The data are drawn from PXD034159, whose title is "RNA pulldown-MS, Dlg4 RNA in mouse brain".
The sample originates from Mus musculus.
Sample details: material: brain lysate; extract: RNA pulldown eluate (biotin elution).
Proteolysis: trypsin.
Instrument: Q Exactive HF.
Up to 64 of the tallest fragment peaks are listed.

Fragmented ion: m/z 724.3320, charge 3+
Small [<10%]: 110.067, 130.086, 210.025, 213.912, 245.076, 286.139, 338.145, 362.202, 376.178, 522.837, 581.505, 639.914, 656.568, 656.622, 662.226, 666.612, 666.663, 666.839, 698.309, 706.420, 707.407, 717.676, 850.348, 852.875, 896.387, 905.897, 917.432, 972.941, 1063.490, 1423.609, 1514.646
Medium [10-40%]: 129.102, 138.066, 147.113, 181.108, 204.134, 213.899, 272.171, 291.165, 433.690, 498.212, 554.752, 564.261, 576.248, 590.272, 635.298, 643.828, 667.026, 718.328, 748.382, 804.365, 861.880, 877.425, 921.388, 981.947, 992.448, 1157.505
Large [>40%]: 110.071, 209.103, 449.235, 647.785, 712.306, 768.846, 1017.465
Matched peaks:
y1 +K: 147.113
y2 +G: 204.134
y3 +S: 291.165
y4 +A: 362.202
y5 +S: 449.235
y6 +N[Deamidated]: 564.261
y7 +A: 635.298
y8 +I: 748.382
y9 +E: 877.425
y10 +D: 992.448
y11 +A: 1063.490
y17++: 917.432
y18++ +E: 981.947
y19++ +A: 1017.465
b2 +HA: 209.103
b3 +E: 338.145
b6++ +QER: 376.178
b7++ +D: 433.690
b8++ +E: 498.212
b9++ +L: 554.752
b10++ +A: 590.272
b11++ +D: 647.785
b12 +E: 1423.609
b12++: 712.306
b13++ +I: 768.846
b14++ +A: 804.365
b15++ +N[Deamidated]: 861.880
y1-H2O: 129.102
y1-NH3: 130.086
y18-H2O++: 972.941
b15-H2O++: 852.875
b16-H2O++: 896.387
a2: 181.108
precursor-H2O+++: 718.328
internal DE: 245.076
imm(H): 110.071
Putative IDs:
- HAEQERDELADEIAN[Deamidated]SASGK [very high]
PTMs: deamidation on N15
Formula: C87H139N27O38
Calculated mass: 2169.9774 Da
Explained intensity: 79%
Bonds covered: 17 of 19
Residues the ladder does not order: Q4-R6